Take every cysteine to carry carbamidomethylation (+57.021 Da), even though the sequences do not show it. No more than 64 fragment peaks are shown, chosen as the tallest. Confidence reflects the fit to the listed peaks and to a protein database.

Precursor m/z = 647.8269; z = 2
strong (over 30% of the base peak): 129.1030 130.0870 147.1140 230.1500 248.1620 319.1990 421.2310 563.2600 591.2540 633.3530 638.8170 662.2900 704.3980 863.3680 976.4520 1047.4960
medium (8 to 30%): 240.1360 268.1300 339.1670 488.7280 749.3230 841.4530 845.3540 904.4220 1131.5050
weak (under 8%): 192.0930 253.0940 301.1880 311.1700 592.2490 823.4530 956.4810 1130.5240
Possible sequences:
- (-17.03)-QGVADHASNLATK - 0.99
Modified residues: cyclisation to pyroglutamate on the N-terminus
Elemental formula: C54H87N17O20
Bond coverage: 10 of 12
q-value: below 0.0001
Precursor neutral mass: 1293.639 Da
Order not fixed by the main ion series: Q1-V3
Identified fragments: y1-H2O (129.10), y1-NH3 (130.09), y1 (147.11), y2-H2O (230.15), a3 (240.14), y2 (248.16), internal DH (253.09), b3 (268.13), y3-H2O (301.19), a4 (311.17), y3 (319.20), b4 (339.17), y8^2 (421.23), b10^2 (488.73), a6 (563.26), b6 (591.25), y6 (633.35), p-H2O^2 (638.82), b7 (662.29), y7 (704.40), b8 (749.32), y8-H2O (823.45), y8 (841.45), b9-H2O (845.35), b9 (863.37), y9 (956.48), b10 (976.45), b11 (1047.50), b12-H2O (1130.52), b12-NH3 (1131.51)

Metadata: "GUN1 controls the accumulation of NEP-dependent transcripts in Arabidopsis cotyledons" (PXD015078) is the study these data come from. The sample analysed here came from Arabidopsis thaliana. The sample: strain: Col-0; genotype: wild type; material: seedlings (cotyledons); treatment: none (no lincomycin); time: 6 days after sowing; extract: soluble protein fraction. The digestion used trypsin. Measured on Q Exactive.